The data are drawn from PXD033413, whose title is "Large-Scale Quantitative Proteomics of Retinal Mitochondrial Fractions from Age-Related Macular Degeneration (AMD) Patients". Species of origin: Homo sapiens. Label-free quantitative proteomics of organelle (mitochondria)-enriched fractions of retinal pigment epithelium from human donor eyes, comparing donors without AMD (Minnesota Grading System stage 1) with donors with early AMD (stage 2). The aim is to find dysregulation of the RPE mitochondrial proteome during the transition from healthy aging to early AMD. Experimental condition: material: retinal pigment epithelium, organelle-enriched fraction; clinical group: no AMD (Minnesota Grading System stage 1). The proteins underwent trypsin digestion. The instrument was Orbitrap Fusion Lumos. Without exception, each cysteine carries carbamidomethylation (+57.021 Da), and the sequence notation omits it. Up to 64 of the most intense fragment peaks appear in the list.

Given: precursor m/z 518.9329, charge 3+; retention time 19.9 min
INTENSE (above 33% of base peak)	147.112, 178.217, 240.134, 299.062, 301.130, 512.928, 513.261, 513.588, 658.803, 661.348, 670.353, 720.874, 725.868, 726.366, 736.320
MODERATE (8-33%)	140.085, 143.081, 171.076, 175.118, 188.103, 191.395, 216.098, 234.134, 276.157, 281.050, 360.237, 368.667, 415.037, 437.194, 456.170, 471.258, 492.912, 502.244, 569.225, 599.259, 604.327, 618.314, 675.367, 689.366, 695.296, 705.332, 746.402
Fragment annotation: 147.112 y1 | 604.327 y5 | 675.367 y6 | 746.402 y7 | 670.353 y13++ | 720.874 y14++ | 216.098 b2 | 661.348 y13-H2O++ | 188.103 a2 | 512.928 precursor-H2O+++ | 513.261 precursor-NH3+++
Candidate: NTGRPPGEAAEEAKK [probable]
Mods: none
Calculated monoisotopic mass: 1553.7798 Da
Precursor error: -1.9 ppm
Matched intensity: 36%
Cleavages seen: 6 of 14
Neutral mass: 1553.777 Da
Residues whose order the peaks leave open: G3-E8, E11-K14